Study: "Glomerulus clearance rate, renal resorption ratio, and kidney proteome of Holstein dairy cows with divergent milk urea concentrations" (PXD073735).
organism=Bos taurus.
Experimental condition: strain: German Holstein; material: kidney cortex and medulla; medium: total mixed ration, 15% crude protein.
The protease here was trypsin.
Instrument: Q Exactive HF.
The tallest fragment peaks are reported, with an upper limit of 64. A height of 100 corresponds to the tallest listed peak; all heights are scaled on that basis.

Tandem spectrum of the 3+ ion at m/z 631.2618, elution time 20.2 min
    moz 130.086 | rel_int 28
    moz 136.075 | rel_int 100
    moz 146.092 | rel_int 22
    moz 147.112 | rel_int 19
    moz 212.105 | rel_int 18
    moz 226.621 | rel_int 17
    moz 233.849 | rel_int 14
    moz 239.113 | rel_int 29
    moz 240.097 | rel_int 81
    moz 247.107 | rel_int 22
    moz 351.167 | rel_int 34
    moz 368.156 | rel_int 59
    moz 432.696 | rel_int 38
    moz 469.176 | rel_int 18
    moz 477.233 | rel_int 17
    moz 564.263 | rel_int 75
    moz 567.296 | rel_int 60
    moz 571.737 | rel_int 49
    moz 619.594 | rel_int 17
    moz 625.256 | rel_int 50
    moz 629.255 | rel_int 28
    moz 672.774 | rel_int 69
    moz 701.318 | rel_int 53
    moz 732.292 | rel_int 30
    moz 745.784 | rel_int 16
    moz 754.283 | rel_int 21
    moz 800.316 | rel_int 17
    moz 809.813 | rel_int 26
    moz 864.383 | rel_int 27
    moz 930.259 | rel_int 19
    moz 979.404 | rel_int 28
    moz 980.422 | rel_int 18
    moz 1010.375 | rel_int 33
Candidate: QQQYSDYDYHSSNEK - firm, 99%
Modifications: none
Molecular formula: C80H110N22O32
Error: -1.1 ppm
Protein match: Tight junction protein 2 (TJP2, A0A3Q1NJS7)
Protein positions: 404-418
Order not shown by the fragments: Q1-Y4, S12-E14
Peak assignments:
| m/z | ion |
|---|---|
| 130.086 | y1-NH3 |
| 136.075 | immonium Y |
| 147.112 | y1 |
| 239.113 | b2-H2O |
| 240.097 | b2-NH3 |
| 351.167 | y6²⁺ |
| 368.156 | b3-NH3 |
| 432.696 | y7²⁺ |
| 477.233 | y4 |
| 564.263 | y5 |
| 571.737 | y9²⁺ |
| 625.256 | prec-H2O³⁺ |
| 629.255 | y10²⁺ |
| 672.774 | y11²⁺ |
| 701.318 | y6 |
| 732.292 | b6-H2O |
| 745.784 | y12-NH3²⁺ |
| 800.316 | b13-NH3²⁺ |
| 809.813 | y13-NH3²⁺ |
| 864.383 | y7 |
| 979.404 | y8 |
| 1010.375 | b8-H2O |